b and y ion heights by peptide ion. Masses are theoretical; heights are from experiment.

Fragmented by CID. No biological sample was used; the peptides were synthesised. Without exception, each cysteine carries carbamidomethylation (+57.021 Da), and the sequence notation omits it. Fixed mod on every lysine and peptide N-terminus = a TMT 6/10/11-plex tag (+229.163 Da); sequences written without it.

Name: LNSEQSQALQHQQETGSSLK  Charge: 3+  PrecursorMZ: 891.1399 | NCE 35
343.254 3 [b1]
376.276 39 [y1]
457.297 8 [b2]
489.360 13 [y2]
544.329 45 [b3]
576.392 21 [y3]
603.830 2 [y9++]
663.424 31 [y4]
672.359 59 [y10++]
673.372 28 [b4]
720.445 63 [y5]
733.383 37 [b11++]
736.389 7 [y11++]
792.931 23 [y12++]
797.413 100 [b12++]
801.430 21 [b5]
821.493 72 [y6]
828.449 22 [y13++]
861.442 68 [b13++]
925.963 36 [b14++]
935.995 9 [y15++]
950.536 46 [y7]
976.487 28 [b15++]
1000.024 7 [y16++]
1004.998 19 [b16++]
1016.521 23 [b7]
1048.514 16 [b17++]
1064.545 3 [y17++]
1078.594 62 [y8]
1087.558 37 [b8]
1092.030 9 [b18++]
1108.061 10 [y18++]
1148.572 21 [b19++]
1165.083 5 [y19++]
1200.642 50 [b9]
1206.653 39 [y9]
1328.701 67 [b10]
1343.712 22 [y10]
1465.760 11 [b11]
1471.770 2 [y11]
1593.818 1 [b12]
1721.877 1 [b13]

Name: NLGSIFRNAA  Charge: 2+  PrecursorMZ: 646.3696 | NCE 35
275.135 2 [y3]
344.213 56 [b1]
346.198 2 [y6++]
418.225 2 [y8++]
431.236 7 [y4]
457.297 34 [b2]
474.767 3 [y9++]
509.306 100 [b7++]
514.319 22 [b3]
566.327 82 [b8++]
578.305 22 [y5]
601.351 88 [b4]
601.846 52 [b9++]
691.389 11 [y6]
714.435 87 [b5]
778.421 16 [y7]
835.442 84 [y8]
861.503 45 [b6]
948.526 46 [y9]
1017.604 3 [b7]

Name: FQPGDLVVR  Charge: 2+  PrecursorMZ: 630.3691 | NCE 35
274.187 3 [y2]
329.698 4 [y6++]
373.256 3 [y3]
377.239 23 [b1]
378.224 4 [y7++]
442.253 1 [y8++]
486.340 100 [y4]
505.297 38 [b2]
601.367 13 [y5]
602.350 13 [b3]
658.388 3 [y6]
659.371 4 [b4]
755.441 48 [y7]
774.398 89 [b5]
883.500 17 [y8]
887.482 14 [b6]
986.551 21 [b7]
1085.619 27 [b8]

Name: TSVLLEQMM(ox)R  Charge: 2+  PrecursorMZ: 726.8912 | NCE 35
331.218 18 [b1]
418.250 18 [b2]
517.318 76 [b3]
518.270 24 [y8++]
581.253 35 [y4]
630.402 53 [b4]
710.296 29 [y5]
743.486 41 [b5]
823.380 12 [y6]
872.529 100 [b6]
936.464 24 [y7]
1000.588 24 [b7]
1035.533 6 [y8]
1122.565 18 [y9]
1131.628 18 [b8]
1278.663 12 [b9]

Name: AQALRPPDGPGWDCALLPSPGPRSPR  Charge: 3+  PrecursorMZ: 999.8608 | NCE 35
359.204 1 [y3]
383.720 1 [y7++]
429.266 3 [b2]
475.762 3 [y9++]
500.303 3 [b3]
532.304 1 [y10++]
539.814 20 [b8++]
613.387 3 [b4]
624.365 3 [y12++]
645.362 1 [b11++]
669.379 1 [y6]
704.380 54 [y13++]
738.401 1 [b12++]
761.893 3 [y14++]
766.432 1 [y7]
769.488 9 [b5]
795.915 23 [b13++]
853.464 1 [y8]
866.541 1 [b6]
875.930 3 [b14++]
883.444 3 [y16++]
911.449 7 [b15++]
931.970 6 [y17++]
950.517 10 [y9]
960.481 77 [y18++]
963.594 46 [b7]
967.991 36 [b16++]
1024.533 11 [b17++]
1063.601 3 [y10]
1066.521 3 [y20++]
1078.621 100 [b8]
1115.047 4 [y21++]
1116.575 1 [b19++]
1135.642 1 [b9]
1247.722 1 [y12]
1249.640 1 [y23++]
1320.189 3 [b23++]
1349.188 1 [y25++]
1363.705 3 [b24++]
1407.753 6 [y13]
1412.232 7 [b25++]
1590.823 13 [b13]
1919.954 3 [y18]

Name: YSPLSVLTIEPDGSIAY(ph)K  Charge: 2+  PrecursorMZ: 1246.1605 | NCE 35
376.276 12 [y1]
393.234 3 [b1]
480.266 10 [b2]
577.318 2 [b3]
619.305 10 [y2]
644.805 2 [y9++]
690.402 20 [b4]
751.871 3 [y11++]
777.434 13 [b5]
803.427 7 [y4]
808.413 2 [y12++]
857.947 3 [y13++]
876.503 24 [b6]
890.459 9 [y5]
947.480 85 [y6]
958.005 10 [y15++]
989.587 30 [b7]
1006.531 11 [y16++]
1050.047 6 [y17++]
1062.507 22 [y7]
1090.635 31 [b8]
1159.560 100 [y8]
1203.719 64 [b9]
1288.602 12 [y9]
1332.761 80 [b10]
1401.686 14 [y10]
1429.814 3 [b11]
1502.734 21 [y11]
1544.841 64 [b12]
1601.862 3 [b13]
1615.818 15 [y12]
1688.894 5 [b14]
1714.887 6 [y13]
1801.919 8 [y14]
1873.016 5 [b16]
1915.003 3 [y15]

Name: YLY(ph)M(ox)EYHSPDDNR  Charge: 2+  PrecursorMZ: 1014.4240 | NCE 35
289.162 25 [y2]
352.154 2 [y6++]
393.234 9 [b1]
404.189 32 [y3]
420.683 1 [y7++]
502.215 4 [y8++]
506.318 6 [b2]
519.216 9 [y4]
616.269 75 [y5]
640.254 7 [y10++]
703.301 56 [y6]
706.793 3 [b8++]
749.347 14 [b3]
755.320 3 [b9++]
761.769 6 [y11++]
812.833 100 [b10++]
818.311 1 [y12++]
840.359 31 [y7]
870.347 11 [b11++]
896.383 24 [b4]
927.368 11 [b12++]
1003.423 20 [y8]
1025.425 8 [b5]
1132.465 6 [y9]
1188.489 15 [b6]
1279.501 5 [y10]
1325.547 43 [b7]
1412.579 22 [b8]
1509.632 7 [b9]
1522.530 10 [y11]
1624.659 32 [b10]
1635.615 23 [y12]
1739.686 88 [b11]
1853.729 9 [b12]

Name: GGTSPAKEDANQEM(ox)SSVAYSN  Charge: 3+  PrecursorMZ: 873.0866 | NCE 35
383.156 8 [y3]
445.261 3 [b3]
454.193 10 [y4]
529.324 5 [b7++]
532.293 3 [b4]
593.845 3 [b8++]
640.294 3 [y6]
651.359 5 [b9++]
686.877 10 [b10++]
700.383 3 [b6]
727.326 5 [y7]
743.899 5 [b11++]
807.928 13 [b12++]
945.967 13 [b14++]
989.483 8 [b15++]
1032.999 8 [b16++]
1043.483 5 [y17++]
1082.533 100 [b17++]
1087.000 5 [y18++]
1118.052 85 [b18++]
1186.683 5 [b8]
1199.583 51 [b19++]
1243.099 5 [b20++]